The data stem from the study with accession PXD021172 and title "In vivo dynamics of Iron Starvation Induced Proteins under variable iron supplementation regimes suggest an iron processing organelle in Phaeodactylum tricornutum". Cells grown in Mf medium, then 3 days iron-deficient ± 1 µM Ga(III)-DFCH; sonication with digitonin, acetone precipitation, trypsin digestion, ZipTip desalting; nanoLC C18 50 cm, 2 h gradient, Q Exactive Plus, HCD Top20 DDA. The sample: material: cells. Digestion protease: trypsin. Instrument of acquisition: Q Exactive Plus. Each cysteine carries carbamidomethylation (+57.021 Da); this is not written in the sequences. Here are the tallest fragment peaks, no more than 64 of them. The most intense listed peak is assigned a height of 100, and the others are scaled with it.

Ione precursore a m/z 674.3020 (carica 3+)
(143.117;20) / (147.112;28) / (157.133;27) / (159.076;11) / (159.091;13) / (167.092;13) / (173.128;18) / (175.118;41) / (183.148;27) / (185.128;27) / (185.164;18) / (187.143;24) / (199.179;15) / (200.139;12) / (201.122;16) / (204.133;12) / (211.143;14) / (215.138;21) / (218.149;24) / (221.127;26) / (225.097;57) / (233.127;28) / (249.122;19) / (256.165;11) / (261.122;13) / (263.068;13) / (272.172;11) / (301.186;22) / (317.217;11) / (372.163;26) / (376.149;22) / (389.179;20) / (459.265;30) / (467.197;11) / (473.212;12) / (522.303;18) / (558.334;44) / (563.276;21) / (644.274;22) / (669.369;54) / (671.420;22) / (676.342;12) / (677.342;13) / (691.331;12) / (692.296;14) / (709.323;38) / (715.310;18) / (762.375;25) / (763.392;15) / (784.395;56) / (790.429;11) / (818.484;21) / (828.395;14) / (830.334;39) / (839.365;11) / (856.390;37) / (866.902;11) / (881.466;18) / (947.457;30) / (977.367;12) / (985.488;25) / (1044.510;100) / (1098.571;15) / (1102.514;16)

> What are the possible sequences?
SHFTGNADM[Oxidation]PYDFFLSR [99%]

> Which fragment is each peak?
1044.51 y8, 225.10 b2, 784.40 y6, 669.37 y5, 175.12 y1, 830.33 b8, 947.46 y7, 372.16 b3, 376.15 int(PYD), 644.27 b6, 715.31 b7, 522.30 y4, 473.21 b4, 977.37 b9

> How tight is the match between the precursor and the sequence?
Error in ppm: +2.8 (calculated m/z 674.3001).